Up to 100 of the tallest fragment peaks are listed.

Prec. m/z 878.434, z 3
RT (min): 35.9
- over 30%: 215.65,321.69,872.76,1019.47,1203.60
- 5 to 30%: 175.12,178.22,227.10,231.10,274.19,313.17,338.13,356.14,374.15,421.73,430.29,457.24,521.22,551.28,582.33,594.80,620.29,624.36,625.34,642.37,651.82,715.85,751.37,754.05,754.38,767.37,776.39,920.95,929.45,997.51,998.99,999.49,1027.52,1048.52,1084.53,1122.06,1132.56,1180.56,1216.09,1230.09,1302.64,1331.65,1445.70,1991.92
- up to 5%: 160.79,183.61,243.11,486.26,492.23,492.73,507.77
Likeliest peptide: (+42.01)-TTEFVRQDLAQNSSTAAEPDRVR
Confidence: firm, 99%
Runners-up: n/a
Formula: C109H177N35O41
Monoisotopic mass: 2632.2841 Da
Matched intensity: 93%
Measured neutral mass: 2632.280 Da
Peak labels:
175.12,y1
215.65,y3(2+)
227.10,b2-H2O
231.10,int. TE
243.11,int. QN
274.19,y2
313.17,y5-NH3(2+)
321.69,y5(2+)
356.14,b3-H2O
374.15,b3
421.73,y7(2+)
430.29,y3
457.24,y8(2+)
507.77,y9(2+)
521.22,b4
551.28,y10(2+)
594.80,y11(2+)
620.29,b5
624.36,y5-H2O
625.34,y5-NH3
642.37,y5
651.82,y12(2+)
715.85,y13(2+)
751.37,y14(2+)
754.05,y20(3+)
754.38,y6-NH3
776.39,b6
872.76,prec-NH3(3+)
920.95,y17-NH3(2+)
929.45,y17(2+)
997.51,y9-NH3
998.99,y18-NH3(2+)
999.49,y18-NH3(2+) M+1
1019.47,b8
1048.52,y19-NH3(2+)
1084.53,y10-NH3
1122.06,y20-NH3(2+)
1132.56,b9
1180.56,b21(2+)
1203.60,b10
1230.09,b22(2+)
1302.64,y12
1331.65,b11
1445.70,b12
1991.92,b18

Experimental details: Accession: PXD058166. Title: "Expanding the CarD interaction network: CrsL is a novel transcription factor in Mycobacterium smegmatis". The sample was obtained from Mycolicibacterium smegmatis. Sample details: material: cells; genotype: CarD-FLAG; treatment: anhydrotetracycline induction; dose: 1 ng/mL anhydrotetracycline; time: stationary phase (24 h); medium: Middlebrook 7H9 with 0.2% glycerol and 0.05% Tween 80; extract: anti-FLAG immunoprecipitation eluate. Protein cleavage by trypsin. Fragmentation: HCD; instrument: Orbitrap Fusion Lumos.